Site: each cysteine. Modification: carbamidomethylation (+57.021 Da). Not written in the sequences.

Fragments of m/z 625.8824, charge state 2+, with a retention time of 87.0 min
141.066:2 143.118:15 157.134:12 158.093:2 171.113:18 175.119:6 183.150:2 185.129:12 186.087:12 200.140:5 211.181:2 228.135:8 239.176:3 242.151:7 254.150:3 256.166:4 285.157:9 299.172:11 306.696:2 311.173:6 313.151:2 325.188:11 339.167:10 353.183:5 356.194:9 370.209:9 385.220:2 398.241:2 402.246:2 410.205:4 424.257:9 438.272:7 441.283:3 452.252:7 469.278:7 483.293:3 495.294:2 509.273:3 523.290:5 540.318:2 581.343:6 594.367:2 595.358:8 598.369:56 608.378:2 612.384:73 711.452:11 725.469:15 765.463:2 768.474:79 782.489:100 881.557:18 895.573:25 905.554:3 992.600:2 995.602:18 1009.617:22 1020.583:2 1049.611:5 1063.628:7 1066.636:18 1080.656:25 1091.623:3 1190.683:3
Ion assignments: nothing assigned
Top candidate: unknown
Observed mass: 1249.750 Da

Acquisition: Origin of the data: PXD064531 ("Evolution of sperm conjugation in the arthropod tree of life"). Recorded for this sample: organism: Cuerna striata; material: spermatostyles (pooled from several males); extract: SDS-PAGE gel slice, in-gel tryptic digest; fraction: gel slice 3. Peptides were generated by digestion with trypsin. Run on Orbitrap Fusion Lumos.